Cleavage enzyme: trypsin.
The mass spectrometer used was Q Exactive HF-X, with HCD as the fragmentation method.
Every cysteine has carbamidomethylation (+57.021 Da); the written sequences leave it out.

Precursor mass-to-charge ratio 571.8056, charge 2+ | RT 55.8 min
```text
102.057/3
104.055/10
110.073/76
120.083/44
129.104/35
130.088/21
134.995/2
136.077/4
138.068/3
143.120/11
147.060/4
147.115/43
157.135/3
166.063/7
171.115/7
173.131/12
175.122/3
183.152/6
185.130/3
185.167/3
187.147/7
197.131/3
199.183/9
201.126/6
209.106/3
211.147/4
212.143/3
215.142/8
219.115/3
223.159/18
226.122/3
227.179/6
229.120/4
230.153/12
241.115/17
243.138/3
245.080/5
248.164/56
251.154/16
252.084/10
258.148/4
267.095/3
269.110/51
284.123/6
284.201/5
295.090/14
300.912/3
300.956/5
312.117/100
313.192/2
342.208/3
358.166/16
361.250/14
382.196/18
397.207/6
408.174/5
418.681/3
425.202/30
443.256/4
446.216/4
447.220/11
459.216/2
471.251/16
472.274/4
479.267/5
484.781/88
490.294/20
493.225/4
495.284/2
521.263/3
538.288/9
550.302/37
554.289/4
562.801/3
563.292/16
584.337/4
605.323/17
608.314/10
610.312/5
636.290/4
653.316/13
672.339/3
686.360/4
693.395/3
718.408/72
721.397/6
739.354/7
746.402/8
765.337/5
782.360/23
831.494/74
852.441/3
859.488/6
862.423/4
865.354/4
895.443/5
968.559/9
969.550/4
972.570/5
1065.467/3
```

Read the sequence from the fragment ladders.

The precursor m/z of 571.8056 at charge 2+ translates to a neutral mass of 1141.597 Da.

y fragments, read from the C-terminus, starting with one water and one proton (19.018):
y1 147.115: +128.097 = K
y2 248.164: +101.049 = T
y3 361.250: +113.086 = L/I
y4 490.294: +129.044 = E
y5 605.323: +115.029 = D
y6 718.408: +113.085 = L/I
y7 831.494: +113.086 = L/I
y8 968.559: +137.065 = H
From the last y ion to the intact peptide (MH+): 174.04 = a gap consistent with S + S

b series, N-terminal end first, starting from the mass of a proton (1.007):
b? 312.117: +311.110 = residues not identified by this step
b? 425.202: +113.085 = L/I
b? 538.288: +113.086 = L/I
b? 653.316: +115.028 = D
b? 782.360: +129.044 = E
b? 895.443: +113.083 = L/I
Interval from the last b ion to the full peptide (MH+ less H2O): 229.15 = a gap consistent with K + T

The steps fix <174.04>HLLDELTK, where a mass stands for residues that they leave open. Each L may be isoleucine.

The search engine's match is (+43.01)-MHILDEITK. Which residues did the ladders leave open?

174.04: (+43.01)-M, 174.046 by calculation
Calculated mass 1141.580 Da; observed 1141.597 Da.

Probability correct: 90%
Explained peaks: 102.057 is immonium E, 104.055 is immonium M, 110.073 is immonium H, 129.104 is y1-H2O, 130.088 is y1-NH3, 147.060 is a1, 147.115 is y1, 187.147 is IT-CO internal, 197.131 is IT-H2O internal, 199.183 is IL-CO internal, 201.126 is LD-CO internal, 215.142 is IT internal, 223.159 is HI-CO internal, 227.179 is IL internal, 229.120 is LD internal, 230.153 is y2-H2O, 243.138 is EI internal, 245.080 is DE internal, 248.164 is y2, 251.154 is HI internal, 284.123 is a2, 312.117 is b2, 342.208 is ILD internal, 358.166 is LDE internal, 361.250 is y3, 397.207 is a3, 425.202 is b3, 459.216 is DEIT internal, 471.251 is ILDE internal, 479.267 is HILD internal, 484.781 is y8++, 490.294 is y4, 538.288 is b4, 562.801 is prec-H2O++, 563.292 is prec-NH3++, 605.323 is y5, 653.316 is b5, 718.408 is y6, 782.360 is b6, 831.494 is y7, 895.443 is b7, 968.559 is y8